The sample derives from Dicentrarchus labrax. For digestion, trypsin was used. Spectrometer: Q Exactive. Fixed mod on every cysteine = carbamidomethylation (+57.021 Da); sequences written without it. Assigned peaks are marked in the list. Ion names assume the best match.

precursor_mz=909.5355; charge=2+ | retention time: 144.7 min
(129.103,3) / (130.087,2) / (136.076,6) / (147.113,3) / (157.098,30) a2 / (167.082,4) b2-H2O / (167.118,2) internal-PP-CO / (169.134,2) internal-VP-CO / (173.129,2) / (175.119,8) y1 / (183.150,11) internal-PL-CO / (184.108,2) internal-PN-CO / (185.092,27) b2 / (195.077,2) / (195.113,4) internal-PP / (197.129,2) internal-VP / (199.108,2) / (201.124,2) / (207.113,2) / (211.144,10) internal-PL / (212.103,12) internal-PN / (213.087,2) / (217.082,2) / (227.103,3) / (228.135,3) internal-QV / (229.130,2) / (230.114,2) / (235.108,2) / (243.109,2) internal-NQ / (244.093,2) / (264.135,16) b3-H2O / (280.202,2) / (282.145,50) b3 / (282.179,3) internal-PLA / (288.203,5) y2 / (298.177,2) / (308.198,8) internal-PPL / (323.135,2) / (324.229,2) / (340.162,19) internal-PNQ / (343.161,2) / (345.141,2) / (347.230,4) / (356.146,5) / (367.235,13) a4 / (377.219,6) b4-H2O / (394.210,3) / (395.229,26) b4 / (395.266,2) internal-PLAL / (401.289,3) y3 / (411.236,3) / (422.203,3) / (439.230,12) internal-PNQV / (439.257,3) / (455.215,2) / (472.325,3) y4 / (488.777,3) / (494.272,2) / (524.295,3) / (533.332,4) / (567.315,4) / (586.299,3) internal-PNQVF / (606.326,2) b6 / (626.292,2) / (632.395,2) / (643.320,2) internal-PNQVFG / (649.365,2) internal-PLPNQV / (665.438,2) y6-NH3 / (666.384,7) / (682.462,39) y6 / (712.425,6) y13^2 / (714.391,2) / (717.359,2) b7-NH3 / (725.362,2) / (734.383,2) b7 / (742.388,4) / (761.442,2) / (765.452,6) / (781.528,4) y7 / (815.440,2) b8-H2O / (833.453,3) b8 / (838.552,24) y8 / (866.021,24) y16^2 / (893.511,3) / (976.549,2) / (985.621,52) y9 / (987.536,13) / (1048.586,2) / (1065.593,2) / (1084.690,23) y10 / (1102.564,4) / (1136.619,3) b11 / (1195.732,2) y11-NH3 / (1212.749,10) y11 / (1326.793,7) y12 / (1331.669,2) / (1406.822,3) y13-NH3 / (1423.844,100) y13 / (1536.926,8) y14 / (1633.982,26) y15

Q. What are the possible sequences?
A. SPPLPNQVFGVPLALLR
Posterior probability: 99%

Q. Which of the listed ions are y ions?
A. y1, y2, y3, y4, y6, y7, y8, y9, y10, y11, y12, y13, y14, y15 and y16.

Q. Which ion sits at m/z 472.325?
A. The ion at m/z 472.325 is y4, corresponding to the last 4 residues (ALLR), charge 1+.

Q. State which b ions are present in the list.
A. b2, b3, b4, b6, b7, b8 and b11.

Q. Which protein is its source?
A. Rho GTPase-activating protein 1 (arhgap1, A0A8P4KTJ4), residues 232 to 248.